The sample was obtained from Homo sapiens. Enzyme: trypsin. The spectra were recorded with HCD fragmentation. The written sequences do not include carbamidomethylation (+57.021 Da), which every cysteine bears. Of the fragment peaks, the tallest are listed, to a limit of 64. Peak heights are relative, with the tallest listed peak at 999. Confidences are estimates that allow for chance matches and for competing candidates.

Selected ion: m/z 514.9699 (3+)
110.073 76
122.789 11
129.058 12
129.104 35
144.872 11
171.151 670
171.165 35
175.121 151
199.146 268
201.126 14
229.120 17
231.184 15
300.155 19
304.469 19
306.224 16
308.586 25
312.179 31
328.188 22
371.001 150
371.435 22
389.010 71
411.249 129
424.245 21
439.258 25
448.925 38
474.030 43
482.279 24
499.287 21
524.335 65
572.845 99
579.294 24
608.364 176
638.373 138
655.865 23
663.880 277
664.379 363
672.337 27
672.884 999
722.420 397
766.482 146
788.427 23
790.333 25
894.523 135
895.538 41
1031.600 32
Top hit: VVEALHQKNIVHR
ID confidence: 0.99
Other candidates: n/a
Modified residues: none | Chemical formula: C68H115N23O18 | Calculated monoisotopic mass: 1541.8790 Da | Precursor mass error: +5.7 ppm | Intensity explained: 86% | Cleavages seen: 12 of 12 | Protein match: Serine/threonine-protein kinase 40 (STK40, Q8N2I9) | Protein's organism: Homo sapiens | Measured neutral mass: 1541.888 Da | Order not shown by the fragments: none
Annotation: y(1) at 175.121 | y(2) at 312.179 | y(3) at 411.249 | y(4) at 524.335 | y(5) at 638.373 | y(6) at 766.482 | y(7) at 894.523 | y(8) at 1031.600 | y(9)(2+) at 572.845 | y(10)(2+) at 608.364 | y(11)(2+) at 672.884 | y(11)(3+) at 448.925 | y(12)(2+) at 722.420 | b(2) at 199.146 | b(3) at 328.188 | y(7)-17(2+) at 439.258 | y(11)-18(2+) at 663.880 | y(11)-17(2+) at 664.379 | a(2) at 171.151 | internal-VE-28 at 201.126 | internal-VE at 229.120 | Imm-H at 110.073